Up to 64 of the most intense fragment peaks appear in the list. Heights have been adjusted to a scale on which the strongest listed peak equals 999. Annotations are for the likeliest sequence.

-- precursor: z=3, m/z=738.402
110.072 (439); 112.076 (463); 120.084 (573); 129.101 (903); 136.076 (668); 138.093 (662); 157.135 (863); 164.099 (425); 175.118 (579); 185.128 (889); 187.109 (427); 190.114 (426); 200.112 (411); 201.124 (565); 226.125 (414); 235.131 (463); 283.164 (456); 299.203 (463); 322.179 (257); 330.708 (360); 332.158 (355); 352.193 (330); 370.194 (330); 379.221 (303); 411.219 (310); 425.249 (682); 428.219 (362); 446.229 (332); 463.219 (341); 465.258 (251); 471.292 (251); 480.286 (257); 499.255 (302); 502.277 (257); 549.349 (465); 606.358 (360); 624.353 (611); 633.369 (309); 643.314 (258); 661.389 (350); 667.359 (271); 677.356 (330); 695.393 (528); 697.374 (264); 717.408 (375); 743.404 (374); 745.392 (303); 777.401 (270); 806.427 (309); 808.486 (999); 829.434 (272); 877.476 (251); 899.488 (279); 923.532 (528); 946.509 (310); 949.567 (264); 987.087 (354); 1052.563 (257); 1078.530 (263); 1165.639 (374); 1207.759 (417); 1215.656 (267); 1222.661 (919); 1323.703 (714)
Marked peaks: 175.118 (y1), 624.353 (y5), 695.393 (y6), 808.486 (y7), 1052.563 (y9), 1165.639 (y10), 1222.661 (y11), 1323.703 (y12), 185.128 (b2), 717.408 (y13-H2O^2+), 157.135 (a2), 110.072 (imm H), 136.076 (imm Y)
Sequence: ALISVYDKTGLEDLAQALHR (90%)
Modified residues: none
Intensity explained: 30%
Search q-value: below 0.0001
Protein match: Bifunctional purine biosynthesis protein PurH (purH, Q8NS21)
Protein positions: 11-30
Species: Corynebacterium glutamicum

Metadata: Sampled organism(s): Corynebacterium glutamicum ATCC 13032. Sample details: strain: ATCC 13032; genotype: wild type; material: cells; medium: glucose minimal medium; time: late exponential phase; treatment: regular iron; dose: 36 µM iron. The peptides come from proteins digested with trypsin. Measurements were performed with TripleTOF 6600 as the instrument.